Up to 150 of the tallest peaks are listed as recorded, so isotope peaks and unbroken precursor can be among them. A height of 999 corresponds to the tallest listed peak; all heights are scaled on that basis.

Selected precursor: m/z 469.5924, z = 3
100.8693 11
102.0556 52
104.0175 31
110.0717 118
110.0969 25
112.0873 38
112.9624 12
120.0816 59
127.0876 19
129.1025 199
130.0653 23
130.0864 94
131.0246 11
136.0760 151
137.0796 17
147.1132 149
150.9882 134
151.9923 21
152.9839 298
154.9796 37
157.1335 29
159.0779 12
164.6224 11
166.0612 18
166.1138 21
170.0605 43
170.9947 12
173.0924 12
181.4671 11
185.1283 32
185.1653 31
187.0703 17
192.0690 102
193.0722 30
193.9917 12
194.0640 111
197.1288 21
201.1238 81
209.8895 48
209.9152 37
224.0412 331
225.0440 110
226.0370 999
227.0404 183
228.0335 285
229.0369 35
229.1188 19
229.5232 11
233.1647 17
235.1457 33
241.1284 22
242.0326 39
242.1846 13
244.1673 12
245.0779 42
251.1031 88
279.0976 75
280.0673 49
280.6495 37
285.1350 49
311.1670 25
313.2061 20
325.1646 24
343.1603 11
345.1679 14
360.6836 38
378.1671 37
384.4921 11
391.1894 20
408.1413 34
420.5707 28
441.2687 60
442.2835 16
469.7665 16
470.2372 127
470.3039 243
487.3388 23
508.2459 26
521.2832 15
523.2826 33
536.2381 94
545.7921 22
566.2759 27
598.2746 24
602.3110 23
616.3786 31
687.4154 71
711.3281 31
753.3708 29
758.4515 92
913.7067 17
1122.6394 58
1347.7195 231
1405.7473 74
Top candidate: FHGGHIAAEIAKR (confidence 0.90)
Elemental formula: C63H99N21O16; Calculated monoisotopic mass: 1405.7579 Da; Mass error: -1.8 ppm; Matched intensity: 13%; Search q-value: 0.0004; From protein: Bacilliredoxin reductase Bdr (bdr, P50736); Precursor neutral mass: 1405.755 Da
Fragment matches: 102.0556 [imm. E]; 110.0717 [imm. H]; 112.0873 [imm. R-NH3]; 120.0816 [imm. F]; 285.1350 [b2]; 325.1646 [b6^2]; 360.6836 [b7^2]; 420.5707 [y12^3]; 487.3388 [y4]; 508.2459 [a5]; 536.2381 [b5]; 616.3786 [y5]; 687.4154 [y6]; 758.4515 [y7]; 1122.6394 [y11]

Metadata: The sample under study is from Bacillus subtilis subsp. subtilis str. 168. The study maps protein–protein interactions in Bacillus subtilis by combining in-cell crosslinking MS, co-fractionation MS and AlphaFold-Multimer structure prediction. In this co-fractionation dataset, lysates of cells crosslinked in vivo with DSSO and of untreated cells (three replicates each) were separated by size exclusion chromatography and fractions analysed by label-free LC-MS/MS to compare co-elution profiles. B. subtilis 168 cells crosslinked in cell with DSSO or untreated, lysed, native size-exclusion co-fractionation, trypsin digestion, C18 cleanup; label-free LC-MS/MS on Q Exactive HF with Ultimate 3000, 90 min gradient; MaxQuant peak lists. Recorded for this sample: strain: 168. The sample was digested using trypsin.